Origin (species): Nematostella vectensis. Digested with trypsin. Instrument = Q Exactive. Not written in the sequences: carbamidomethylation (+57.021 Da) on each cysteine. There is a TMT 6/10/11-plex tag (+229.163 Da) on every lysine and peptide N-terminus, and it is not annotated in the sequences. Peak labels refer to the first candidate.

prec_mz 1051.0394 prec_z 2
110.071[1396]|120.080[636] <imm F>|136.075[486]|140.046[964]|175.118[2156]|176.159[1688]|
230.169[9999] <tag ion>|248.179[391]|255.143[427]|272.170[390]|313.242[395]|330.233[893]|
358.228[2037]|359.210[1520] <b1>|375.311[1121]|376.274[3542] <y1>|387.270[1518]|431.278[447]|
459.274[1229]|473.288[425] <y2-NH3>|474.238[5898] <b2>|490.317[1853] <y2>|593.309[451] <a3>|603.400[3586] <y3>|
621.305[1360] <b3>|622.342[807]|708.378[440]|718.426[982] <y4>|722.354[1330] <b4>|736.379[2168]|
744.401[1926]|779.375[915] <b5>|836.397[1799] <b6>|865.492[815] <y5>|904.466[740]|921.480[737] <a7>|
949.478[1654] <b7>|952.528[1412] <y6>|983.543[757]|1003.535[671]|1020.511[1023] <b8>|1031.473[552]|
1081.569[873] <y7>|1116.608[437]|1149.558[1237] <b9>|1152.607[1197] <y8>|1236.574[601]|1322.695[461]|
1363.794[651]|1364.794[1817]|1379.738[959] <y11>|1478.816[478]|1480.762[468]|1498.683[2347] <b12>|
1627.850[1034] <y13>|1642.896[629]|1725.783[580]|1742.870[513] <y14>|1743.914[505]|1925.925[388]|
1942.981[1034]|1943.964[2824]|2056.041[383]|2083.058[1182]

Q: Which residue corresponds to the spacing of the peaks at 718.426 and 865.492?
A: Gap of 147.066 observed, consistent with residue mass 147.068 for phenylalanine (F).

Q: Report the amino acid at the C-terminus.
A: K (lysine).

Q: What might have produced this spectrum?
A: EDFTGGLAESFDLNK (fairly confident, 90%)

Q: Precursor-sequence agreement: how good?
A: The mass error is -6.6 ppm, as the calculated m/z is 1051.0463.

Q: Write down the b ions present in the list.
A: b1, b2, b3, b4, b5, b6, b7, b8, b9 and b12.

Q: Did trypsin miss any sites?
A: Zero.